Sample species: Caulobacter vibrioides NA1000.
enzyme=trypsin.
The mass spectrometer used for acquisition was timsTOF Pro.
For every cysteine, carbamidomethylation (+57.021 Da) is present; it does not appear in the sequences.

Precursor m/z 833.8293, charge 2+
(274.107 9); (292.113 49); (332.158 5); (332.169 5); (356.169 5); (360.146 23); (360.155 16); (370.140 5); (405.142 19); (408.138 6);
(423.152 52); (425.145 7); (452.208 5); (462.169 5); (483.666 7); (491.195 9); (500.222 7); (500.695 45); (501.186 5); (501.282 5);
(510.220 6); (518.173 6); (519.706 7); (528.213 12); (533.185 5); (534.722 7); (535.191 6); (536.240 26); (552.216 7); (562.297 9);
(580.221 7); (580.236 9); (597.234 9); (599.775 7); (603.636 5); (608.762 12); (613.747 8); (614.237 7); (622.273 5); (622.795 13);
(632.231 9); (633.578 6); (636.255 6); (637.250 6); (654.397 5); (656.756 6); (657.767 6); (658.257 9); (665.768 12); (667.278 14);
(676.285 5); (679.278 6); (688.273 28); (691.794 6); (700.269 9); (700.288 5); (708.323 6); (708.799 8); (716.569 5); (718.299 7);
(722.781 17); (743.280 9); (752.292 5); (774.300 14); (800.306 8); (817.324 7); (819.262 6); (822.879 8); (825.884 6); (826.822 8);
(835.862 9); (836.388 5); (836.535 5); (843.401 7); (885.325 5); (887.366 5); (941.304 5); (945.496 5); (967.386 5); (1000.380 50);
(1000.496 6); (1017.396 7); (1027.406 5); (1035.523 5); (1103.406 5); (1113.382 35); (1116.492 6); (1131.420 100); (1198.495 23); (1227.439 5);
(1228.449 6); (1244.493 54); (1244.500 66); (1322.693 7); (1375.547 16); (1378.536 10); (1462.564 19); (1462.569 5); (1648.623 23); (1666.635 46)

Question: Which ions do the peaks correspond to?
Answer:
- 274.107: y3-18
- 292.113: y3
- 356.169: b3
- 370.140: b7-18^2
- 405.142: y4-18
- 423.152: y4
- 500.695: b9^2
- 536.240: y5
- 613.747: b11-18^2
- 614.237: b11-17^2
- 667.278: y6
- 679.278: b12-18^2
- 688.273: b12^2
- 700.269: b6
- 722.781: b13-18^2
- 967.386: y9
- 1000.380: b9
- 1131.420: b10
- 1244.500: b11
- 1375.547: b12
- 1462.569: b13

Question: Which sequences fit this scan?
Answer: AFHDDNGQDMLMSGE - high

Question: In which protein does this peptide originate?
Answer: Putrescine-binding periplasmic protein (CCNA_03239, A0A0H3CBV6), residues 228 to 242.

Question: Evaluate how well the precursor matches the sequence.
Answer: Calc. m/z 833.8272, error +2.5 ppm.

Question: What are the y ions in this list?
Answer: y3, y4, y5, y6 and y9.

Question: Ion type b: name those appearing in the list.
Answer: b3, b6, b9, b10, b11, b12 and b13.